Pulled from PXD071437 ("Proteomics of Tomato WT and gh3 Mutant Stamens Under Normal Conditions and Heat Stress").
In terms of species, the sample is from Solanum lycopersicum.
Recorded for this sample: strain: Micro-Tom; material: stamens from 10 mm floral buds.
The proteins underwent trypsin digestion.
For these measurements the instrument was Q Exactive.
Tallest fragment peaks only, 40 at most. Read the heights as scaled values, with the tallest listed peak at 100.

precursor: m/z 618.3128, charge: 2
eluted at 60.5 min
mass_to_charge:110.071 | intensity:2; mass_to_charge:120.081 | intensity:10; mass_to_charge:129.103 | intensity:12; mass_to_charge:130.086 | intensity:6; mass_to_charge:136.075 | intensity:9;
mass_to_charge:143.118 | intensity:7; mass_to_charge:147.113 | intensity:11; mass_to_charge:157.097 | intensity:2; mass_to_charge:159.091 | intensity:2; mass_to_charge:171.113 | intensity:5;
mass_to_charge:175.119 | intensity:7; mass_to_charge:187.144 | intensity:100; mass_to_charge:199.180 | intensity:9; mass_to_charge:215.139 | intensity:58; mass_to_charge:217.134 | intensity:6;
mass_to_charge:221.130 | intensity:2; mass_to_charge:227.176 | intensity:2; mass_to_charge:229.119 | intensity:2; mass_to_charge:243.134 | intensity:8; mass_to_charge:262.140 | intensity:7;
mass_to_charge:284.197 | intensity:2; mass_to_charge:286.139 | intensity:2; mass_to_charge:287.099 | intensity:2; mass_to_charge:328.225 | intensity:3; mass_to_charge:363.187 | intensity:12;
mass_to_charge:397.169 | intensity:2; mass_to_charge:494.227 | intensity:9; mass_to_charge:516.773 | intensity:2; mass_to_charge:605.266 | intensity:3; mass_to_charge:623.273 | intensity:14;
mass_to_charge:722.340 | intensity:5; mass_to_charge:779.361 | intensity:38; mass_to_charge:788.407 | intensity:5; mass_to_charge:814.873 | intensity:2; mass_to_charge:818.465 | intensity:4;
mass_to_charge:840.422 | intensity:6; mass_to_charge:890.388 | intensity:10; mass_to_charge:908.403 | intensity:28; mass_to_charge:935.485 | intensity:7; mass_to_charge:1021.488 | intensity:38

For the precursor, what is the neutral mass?
Neutral mass: 1234.611 Da; formula: (m/z − 1.00728) × 2.

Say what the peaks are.
y1-H2O at 129.10; y1-NH3 at 130.09; y1 at 147.11; GV internal at 157.10; a2 at 187.14; LL-CO internal at 199.18; b2 at 215.14; LL internal at 227.18; VE internal at 229.12; LE internal at 243.13; y2 at 262.14; EGV internal at 286.14; b3 at 328.23; y3 at 363.19; y4 at 494.23; y5-H2O at 605.27; y5 at 623.27; y6 at 722.34; y7 at 779.36; y8-H2O at 890.39; y8 at 908.40; y9 at 1021.49

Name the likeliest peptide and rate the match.
TLLEGVEMTDK (near certain)

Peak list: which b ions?
b2 and b3.

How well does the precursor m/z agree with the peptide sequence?
The expected m/z is 618.3130, making the error -0.4 ppm.